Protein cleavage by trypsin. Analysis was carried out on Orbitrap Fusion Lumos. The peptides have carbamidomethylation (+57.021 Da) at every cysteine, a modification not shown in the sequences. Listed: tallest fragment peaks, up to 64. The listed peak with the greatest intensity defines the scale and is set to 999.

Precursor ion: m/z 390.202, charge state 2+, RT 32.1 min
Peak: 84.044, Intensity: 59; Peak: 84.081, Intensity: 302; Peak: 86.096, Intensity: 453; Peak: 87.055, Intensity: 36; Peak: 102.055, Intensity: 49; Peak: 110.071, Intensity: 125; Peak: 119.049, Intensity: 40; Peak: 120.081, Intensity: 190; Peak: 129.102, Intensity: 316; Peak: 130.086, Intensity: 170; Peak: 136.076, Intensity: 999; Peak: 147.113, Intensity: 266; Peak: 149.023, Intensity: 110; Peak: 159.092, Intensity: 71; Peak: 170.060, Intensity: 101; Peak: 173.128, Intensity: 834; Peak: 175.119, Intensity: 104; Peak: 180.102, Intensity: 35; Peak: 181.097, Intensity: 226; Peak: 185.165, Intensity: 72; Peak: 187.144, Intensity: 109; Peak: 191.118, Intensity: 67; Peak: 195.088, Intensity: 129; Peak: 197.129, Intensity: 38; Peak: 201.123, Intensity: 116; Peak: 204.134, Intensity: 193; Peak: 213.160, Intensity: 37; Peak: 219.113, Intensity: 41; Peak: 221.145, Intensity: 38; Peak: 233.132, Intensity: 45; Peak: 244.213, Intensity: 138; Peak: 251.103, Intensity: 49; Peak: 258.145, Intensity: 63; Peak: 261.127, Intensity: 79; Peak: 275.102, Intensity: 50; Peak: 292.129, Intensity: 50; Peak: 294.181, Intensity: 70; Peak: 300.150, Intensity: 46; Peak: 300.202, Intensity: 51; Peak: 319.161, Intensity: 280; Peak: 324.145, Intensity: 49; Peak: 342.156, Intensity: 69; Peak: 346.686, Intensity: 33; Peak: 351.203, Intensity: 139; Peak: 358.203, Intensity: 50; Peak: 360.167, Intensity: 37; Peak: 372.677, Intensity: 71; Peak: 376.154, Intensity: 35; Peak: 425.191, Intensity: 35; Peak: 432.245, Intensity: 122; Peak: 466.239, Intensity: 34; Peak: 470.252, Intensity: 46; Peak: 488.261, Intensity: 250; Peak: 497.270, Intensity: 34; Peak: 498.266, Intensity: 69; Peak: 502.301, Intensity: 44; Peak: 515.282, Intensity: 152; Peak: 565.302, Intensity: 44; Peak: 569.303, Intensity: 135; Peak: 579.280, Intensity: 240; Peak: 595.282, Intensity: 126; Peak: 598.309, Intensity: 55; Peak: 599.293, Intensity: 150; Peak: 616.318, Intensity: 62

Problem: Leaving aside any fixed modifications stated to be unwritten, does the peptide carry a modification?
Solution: Yes, the following: oxidation on M3 and deamidation on N5.

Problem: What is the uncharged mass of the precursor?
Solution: 778.389 Da, calculated as (m/z − 1.00728) × 2.

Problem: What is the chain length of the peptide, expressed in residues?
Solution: 7 residues long.

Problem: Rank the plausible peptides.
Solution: SLM[Oxidation]LN[Deamidated]GK - very strong

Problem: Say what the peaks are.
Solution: immonium K-NH3 84.08 | immonium L/I 86.10 | y1-H2O+ 129.10 | y1-NH3+ 130.09 | y1+ 147.11 | a2+ 173.13 | b2+ 201.12 | y2+ 204.13 | y3+ 319.16 | y6++ 346.69 | precursor-CH4SO++ 358.20 | int(M[Oxidation]LN[Deamidated]) 376.15 | y4+ 432.25 | y5-CH4SO+ 515.28 | y5+ 579.28

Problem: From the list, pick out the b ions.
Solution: b2.

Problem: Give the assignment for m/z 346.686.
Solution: Assignment for m/z 346.686: y6++, i.e. the last 6 residues (LMLNGK), charge 2+.